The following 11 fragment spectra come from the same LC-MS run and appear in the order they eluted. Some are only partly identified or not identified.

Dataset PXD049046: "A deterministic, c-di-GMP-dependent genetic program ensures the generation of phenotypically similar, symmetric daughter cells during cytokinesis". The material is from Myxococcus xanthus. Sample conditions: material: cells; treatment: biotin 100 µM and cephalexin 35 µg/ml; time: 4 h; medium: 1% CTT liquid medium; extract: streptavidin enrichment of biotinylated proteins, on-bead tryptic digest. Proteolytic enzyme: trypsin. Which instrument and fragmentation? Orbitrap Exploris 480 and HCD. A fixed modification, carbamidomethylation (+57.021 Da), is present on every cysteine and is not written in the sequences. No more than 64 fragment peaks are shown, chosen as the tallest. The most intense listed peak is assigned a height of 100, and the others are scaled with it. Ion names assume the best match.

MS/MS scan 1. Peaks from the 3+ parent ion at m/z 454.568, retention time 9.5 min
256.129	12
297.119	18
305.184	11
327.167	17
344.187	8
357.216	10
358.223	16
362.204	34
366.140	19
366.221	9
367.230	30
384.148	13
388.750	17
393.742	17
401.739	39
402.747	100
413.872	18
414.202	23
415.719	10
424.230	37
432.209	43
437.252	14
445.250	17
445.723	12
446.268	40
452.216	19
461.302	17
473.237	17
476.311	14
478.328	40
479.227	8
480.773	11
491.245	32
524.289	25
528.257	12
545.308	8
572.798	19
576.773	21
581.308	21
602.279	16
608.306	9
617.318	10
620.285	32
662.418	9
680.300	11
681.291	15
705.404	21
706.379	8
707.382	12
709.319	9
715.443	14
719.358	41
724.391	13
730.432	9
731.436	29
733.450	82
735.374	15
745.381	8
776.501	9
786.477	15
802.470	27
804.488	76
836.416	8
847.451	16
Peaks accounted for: {"305.184": "y3", "362.204": "y4", "491.245": "y5", "620.285": "y6", "719.358": "y7", "847.451": "y8", "424.230": "y8^2", "480.773": "y9^2", "524.289": "y10^2", "581.308": "y11^2", "473.237": "y5-H2O", "602.279": "y6-H2O", "415.719": "y8-NH3^2", "572.798": "y11-NH3^2", "297.119": "b3-H2O", "384.148": "b4-H2O", "724.391": "b7-H2O", "357.216": "int. KVE"}
Suggested sequence: EANSLKVEEGTGK
Estimated probability: 0.99

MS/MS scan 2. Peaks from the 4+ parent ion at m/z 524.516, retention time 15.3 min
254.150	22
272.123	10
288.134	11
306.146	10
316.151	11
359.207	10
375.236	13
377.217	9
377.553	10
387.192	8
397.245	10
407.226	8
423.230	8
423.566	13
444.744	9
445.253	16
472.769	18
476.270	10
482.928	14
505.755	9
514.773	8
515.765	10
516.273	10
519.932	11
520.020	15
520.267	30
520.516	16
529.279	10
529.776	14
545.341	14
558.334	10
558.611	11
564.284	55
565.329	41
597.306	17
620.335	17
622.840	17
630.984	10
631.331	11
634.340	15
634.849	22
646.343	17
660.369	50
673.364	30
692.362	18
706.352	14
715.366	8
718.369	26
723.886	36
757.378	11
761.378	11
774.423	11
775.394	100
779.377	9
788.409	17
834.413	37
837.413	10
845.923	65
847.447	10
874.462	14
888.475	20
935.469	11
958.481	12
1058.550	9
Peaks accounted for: {"472.769": "y8^2", "565.329": "y10^2", "377.217": "y10^3", "622.840": "y11^2", "673.364": "y12^2", "723.886": "y13^2", "482.928": "y13^3", "788.409": "y14^2", "845.923": "y15^2", "564.284": "y15^3", "597.306": "y16^3", "630.984": "y17^3", "306.146": "b3", "837.413": "y15-NH3^2", "288.134": "b3-H2O", "520.020": "p-H2O^4", "316.151": "int. TVD", "377.553": "y10^3 isotope", "520.267": "p-H2O^4 isotope", "520.516": "p-H2O^4 2nd isotope"}
Suggested sequence: GFTVDETTDGKGSVEQIRR
Estimated probability: 0.99

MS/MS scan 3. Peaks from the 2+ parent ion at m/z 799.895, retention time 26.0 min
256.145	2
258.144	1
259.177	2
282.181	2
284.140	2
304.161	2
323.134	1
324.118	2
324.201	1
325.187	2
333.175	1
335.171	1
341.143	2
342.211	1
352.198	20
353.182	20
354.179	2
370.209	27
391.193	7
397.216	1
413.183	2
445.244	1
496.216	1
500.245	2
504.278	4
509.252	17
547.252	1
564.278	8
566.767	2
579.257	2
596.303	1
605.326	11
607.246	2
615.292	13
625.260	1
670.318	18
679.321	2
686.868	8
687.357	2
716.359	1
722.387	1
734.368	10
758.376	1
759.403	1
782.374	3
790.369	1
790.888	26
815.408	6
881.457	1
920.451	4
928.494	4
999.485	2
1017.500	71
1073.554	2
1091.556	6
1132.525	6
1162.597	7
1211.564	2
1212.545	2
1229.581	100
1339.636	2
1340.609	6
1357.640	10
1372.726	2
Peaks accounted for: {"304.161": "y2", "391.193": "y3", "504.278": "y4", "605.326": "y5", "734.368": "y6", "920.451": "y7", "1017.500": "y8", "509.252": "y8^2", "1132.525": "y9", "566.767": "y9^2", "1229.581": "y10", "615.292": "y10^2", "1357.640": "y11", "679.321": "y11^2", "370.209": "b3", "716.359": "y6-H2O", "999.485": "y8-H2O", "500.245": "y8-H2O^2", "1211.564": "y10-H2O", "1212.545": "y10-NH3", "1339.636": "y11-H2O", "1340.609": "y11-NH3", "670.318": "y11-H2O^2", "352.198": "b3-H2O", "353.182": "b3-NH3", "564.278": "b5-H2O", "342.211": "a3", "790.888": "p-H2O^2", "256.145": "int. PW-CO", "284.140": "int. PW", "341.143": "int. QPD", "413.183": "int. PWE", "496.216": "int. PDPW", "625.260": "int. PDPWE"}
Suggested sequence: QLQPDPWETLSER
Estimated probability: 0.99

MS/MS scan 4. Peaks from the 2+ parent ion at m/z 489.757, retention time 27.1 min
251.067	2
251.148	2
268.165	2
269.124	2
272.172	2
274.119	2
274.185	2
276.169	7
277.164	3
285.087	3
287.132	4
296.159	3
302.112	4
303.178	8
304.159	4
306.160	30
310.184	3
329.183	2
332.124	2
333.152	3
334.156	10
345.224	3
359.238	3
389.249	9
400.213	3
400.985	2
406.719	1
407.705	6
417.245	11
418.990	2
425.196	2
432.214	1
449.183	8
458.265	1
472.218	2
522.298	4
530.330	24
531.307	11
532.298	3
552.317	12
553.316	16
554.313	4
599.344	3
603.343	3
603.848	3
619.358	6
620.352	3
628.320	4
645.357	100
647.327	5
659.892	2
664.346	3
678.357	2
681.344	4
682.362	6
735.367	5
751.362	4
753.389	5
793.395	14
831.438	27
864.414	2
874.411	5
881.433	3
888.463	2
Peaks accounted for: {"304.159": "y2", "417.245": "y3", "530.330": "y4", "645.357": "y5", "831.438": "y6", "334.156": "b2", "449.183": "b3", "287.132": "y2-NH3", "407.705": "y6-NH3^2", "306.160": "a2", "274.119": "int. WD-CO", "302.112": "int. WD"}
Suggested sequence: FWDIIER
Estimated probability: 0.99

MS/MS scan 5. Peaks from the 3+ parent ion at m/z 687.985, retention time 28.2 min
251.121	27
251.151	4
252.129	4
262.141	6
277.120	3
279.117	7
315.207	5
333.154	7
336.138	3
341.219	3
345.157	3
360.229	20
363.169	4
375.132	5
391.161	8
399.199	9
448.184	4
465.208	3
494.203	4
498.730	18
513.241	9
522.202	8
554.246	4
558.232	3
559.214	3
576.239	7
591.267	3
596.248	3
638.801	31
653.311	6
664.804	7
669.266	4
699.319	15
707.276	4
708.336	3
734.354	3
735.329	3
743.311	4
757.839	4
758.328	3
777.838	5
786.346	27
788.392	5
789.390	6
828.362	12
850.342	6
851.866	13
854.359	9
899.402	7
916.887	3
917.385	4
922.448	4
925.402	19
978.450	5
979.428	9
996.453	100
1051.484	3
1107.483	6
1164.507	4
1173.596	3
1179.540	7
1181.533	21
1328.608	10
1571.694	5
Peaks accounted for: {"262.141": "y2", "399.199": "y3", "513.241": "y4", "699.319": "y5", "828.362": "y6", "899.402": "y7", "996.453": "y8", "498.730": "y8^2", "1181.533": "y10", "591.267": "y10^2", "1328.608": "y11", "664.804": "y11^2", "757.839": "y13^2", "1571.694": "y14", "786.346": "y14^2", "851.866": "y15^2", "925.402": "y16^2", "360.229": "b3", "734.354": "b7", "978.450": "y8-H2O", "979.428": "y8-NH3", "1107.483": "y9-NH3", "554.246": "y9-NH3^2", "1164.507": "y10-NH3", "777.838": "y14-NH3^2", "916.887": "y16-NH3^2", "251.121": "int. FM-CO", "277.120": "int. EF", "279.117": "int. FM", "333.154": "int. FGQ", "336.138": "int. FMG", "375.132": "int. MGGE", "391.161": "int. GGEF", "917.385": "y16-NH3^2 isotope"}
Suggested sequence: LVFMGGEFGQPAEWNHDK
Estimated probability: 0.99

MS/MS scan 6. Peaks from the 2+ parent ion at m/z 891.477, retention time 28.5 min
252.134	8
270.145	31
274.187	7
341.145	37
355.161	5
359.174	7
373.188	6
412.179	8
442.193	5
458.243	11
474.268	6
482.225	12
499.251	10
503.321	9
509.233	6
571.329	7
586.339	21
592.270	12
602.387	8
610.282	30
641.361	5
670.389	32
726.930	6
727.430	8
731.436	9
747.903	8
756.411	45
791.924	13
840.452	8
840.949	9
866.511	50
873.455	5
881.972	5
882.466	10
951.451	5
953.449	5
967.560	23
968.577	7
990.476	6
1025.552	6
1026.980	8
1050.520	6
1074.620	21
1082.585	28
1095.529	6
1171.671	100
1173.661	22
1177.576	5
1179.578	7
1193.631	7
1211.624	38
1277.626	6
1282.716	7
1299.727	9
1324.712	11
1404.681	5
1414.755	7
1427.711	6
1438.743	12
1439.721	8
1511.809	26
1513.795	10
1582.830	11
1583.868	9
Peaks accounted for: {"274.187": "y2", "474.268": "y4", "670.389": "y6", "866.511": "y8", "967.560": "y9", "1082.585": "y10", "1211.624": "y11", "1324.712": "y12", "1438.743": "y13", "458.243": "b4", "571.329": "b5", "882.466": "p-H2O^2", "359.174": "int. MNL"}
Suggested sequence: IVMNLEDTPVPVAEVR
Estimated probability: 0.99
Probably mixed in: TPAPDQPPFVEVGSIVK, charge 2, m/z 890.98; its peaks: b3 270.145, b5 482.225, y5 503.321, y6 602.387, b6 610.282, y7 731.436, b10 1050.520, y10 1074.620, y11 1171.671, y12 1299.727, y13 1414.755, y14 1511.809

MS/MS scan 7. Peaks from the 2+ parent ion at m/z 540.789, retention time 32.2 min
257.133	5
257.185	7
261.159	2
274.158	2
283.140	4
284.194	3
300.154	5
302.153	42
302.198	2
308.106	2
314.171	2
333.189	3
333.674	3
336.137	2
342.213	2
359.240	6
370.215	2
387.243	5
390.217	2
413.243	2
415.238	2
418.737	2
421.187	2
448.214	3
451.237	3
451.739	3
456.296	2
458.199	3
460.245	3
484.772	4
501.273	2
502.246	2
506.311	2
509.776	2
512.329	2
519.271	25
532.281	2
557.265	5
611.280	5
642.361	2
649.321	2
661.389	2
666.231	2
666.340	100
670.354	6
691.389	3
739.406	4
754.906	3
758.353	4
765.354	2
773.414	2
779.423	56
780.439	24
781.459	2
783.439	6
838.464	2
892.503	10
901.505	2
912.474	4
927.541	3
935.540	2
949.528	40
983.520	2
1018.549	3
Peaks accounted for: {"359.240": "y3", "519.271": "y4", "666.340": "y5", "333.674": "y5^2", "779.423": "y6", "390.217": "y6^2", "892.503": "y7", "949.528": "y8", "302.153": "b3", "415.238": "b4", "342.213": "y3-NH3", "502.246": "y4-NH3", "274.158": "a3", "387.243": "a4", "261.159": "int. IF", "308.106": "int. FC"}
Suggested sequence: MGLIFCLAR
Estimated probability: 0.99

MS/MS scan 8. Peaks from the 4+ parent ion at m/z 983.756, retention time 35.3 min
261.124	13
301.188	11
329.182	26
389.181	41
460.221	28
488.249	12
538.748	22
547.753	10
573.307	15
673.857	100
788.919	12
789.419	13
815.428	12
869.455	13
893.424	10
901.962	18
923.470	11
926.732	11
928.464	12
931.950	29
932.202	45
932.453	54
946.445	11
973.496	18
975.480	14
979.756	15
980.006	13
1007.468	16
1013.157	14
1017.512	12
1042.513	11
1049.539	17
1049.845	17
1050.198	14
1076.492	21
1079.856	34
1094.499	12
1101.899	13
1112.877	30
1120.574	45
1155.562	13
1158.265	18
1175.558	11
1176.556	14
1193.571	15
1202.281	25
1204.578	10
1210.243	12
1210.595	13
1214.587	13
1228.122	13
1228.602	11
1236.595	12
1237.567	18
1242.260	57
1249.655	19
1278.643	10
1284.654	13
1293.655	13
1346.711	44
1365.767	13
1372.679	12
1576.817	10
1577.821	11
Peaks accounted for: {"815.428": "y7", "1249.655": "y11", "1346.711": "y12", "673.857": "y12^2", "973.496": "y19^2", "1049.539": "y30^3", "1120.574": "y33^3", "1158.265": "y34^3", "329.182": "b4", "460.221": "b5", "573.307": "b6", "1293.655": "b27^2", "1228.602": "b26-NH3^2", "1284.654": "b27-H2O^2", "301.188": "a4"}
Suggested sequence: TGAVMIGGVLEHIQEAGVHSGDAAATLPPHSLSPDLVER
Estimated probability: 0.60

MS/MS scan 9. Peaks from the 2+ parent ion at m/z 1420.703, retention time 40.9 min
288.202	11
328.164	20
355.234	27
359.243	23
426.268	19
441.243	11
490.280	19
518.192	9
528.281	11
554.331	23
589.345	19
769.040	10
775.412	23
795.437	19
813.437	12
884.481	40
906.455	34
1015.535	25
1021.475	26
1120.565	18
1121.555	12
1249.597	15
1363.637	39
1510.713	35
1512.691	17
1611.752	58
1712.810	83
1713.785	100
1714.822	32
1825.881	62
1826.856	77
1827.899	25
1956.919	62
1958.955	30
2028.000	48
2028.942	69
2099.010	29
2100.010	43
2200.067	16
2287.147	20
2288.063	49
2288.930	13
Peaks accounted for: {"288.202": "y2", "359.243": "y3", "490.280": "y4", "589.345": "y5", "775.412": "y7", "906.455": "y8", "1021.475": "y9", "1120.565": "y10", "1249.597": "y11", "1363.637": "y12", "1510.713": "y13", "1611.752": "y14", "1712.810": "y15", "1825.881": "y16", "1956.919": "y17", "2099.010": "y19", "2200.067": "y20", "355.234": "b3", "426.268": "b4", "554.331": "b5", "813.437": "b8", "884.481": "b9", "1015.535": "b10", "795.437": "b8-H2O", "328.164": "int. QAQ", "441.243": "int. IQAQ", "2100.010": "y19 isotope"}
Suggested sequence: LIQAQSTAAMLTTFNEVDMGEVMALR
Estimated probability: 0.99

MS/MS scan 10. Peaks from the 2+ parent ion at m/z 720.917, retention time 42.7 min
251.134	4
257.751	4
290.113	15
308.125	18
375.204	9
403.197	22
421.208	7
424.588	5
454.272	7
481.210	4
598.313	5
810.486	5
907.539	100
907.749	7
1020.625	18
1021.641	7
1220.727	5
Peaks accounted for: {"810.486": "y6", "907.539": "y7", "454.272": "y7^2", "1020.625": "y8", "1220.727": "y10", "308.125": "b3", "421.208": "b4", "290.113": "b3-H2O", "403.197": "b4-H2O"}
Suggested sequence: GYSIIPLVLYFR
Estimated probability: 0.90

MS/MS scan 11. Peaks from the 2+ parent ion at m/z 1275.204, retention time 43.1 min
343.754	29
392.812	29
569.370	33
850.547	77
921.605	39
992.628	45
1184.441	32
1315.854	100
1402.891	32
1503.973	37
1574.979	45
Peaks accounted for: {"569.370": "y5", "850.547": "y8", "921.605": "y9", "992.628": "y10", "1315.854": "y13", "1402.891": "y14", "1574.979": "y16"}
Suggested sequence: MQSESLADIATSPLIAAPLAPLLAR
Estimated probability: 0.90